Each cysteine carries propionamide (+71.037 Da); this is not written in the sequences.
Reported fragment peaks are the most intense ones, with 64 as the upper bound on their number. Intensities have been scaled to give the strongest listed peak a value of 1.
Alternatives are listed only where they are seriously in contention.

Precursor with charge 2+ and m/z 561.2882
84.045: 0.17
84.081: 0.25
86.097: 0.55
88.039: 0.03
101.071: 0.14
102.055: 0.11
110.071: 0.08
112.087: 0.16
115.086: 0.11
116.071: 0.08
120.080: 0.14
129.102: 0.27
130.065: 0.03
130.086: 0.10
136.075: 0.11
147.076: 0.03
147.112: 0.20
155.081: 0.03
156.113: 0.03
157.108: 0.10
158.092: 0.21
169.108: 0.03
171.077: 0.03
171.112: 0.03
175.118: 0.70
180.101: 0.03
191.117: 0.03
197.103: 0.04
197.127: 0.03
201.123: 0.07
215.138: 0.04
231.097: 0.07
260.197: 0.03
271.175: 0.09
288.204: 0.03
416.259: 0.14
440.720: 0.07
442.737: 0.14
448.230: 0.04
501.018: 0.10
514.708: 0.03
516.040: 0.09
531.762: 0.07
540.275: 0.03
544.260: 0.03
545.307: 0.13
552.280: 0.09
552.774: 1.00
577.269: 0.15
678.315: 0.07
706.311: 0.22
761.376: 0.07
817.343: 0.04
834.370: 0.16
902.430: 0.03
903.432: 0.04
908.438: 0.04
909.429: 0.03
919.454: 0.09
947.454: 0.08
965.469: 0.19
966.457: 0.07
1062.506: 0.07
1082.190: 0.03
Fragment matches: 175.118 (y1 +R), 288.204 (y2 +L), 416.259 (y3 +Q), 545.307 (y4 +E), 761.376 (y6 +SE), 908.438 (y7 +F), 965.469 (y8 +G), 448.230 (b4), 577.269 (b5 +E), 706.311 (b6 +E), 834.370 (b7 +Q), 947.454 (b8 +L), 157.108 (y1-H2O), 158.092 (y1-NH3), 271.175 (y2-NH3), 197.103 (b2-NH3), 817.343 (b7-NH3), 678.315 (a6), 919.454 (a8), 552.280 (precursor-H2O++), 552.774 (precursor-NH3++), 84.045 (imm E-H2O), 86.097 (imm L/I), 101.071 (imm Q), 102.055 (imm E), 112.087 (imm R-NH3), 120.080 (imm F)
Putative IDs:
* RGFSEEQLR [0.99]
Molecular formula: C47H76N16O16; Calculated monoisotopic mass: 1120.5625 Da; Error: -0.6 ppm; Intensity explained: 66%; Backbone bonds with an ion: 8 of 8; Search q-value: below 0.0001; Protein: Transgelin-3 (TAGLN3, Q9UI15); Location: 160-168; Protein's organism: Homo sapiens; Precursor neutral mass: 1120.562 Da; Residues whose order the peaks leave open: none

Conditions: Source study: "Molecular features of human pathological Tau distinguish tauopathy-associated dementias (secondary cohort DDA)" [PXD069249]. Sample from Homo sapiens. Brain homogenised, sarkosyl-insoluble fraction isolated, FASP digestion with trypsin, C18 desalting; nanoLC (120 min gradient, C18) on Q Exactive, label-free DDA with HCD. Sample conditions: material: brain tissue, Brodmann area 39; extract: sarkosyl-insoluble fraction; clinical group: corticobasal degeneration. The protein sample was treated with trypsin for digestion. Data were collected with HCD fragmentation on Q Exactive HF.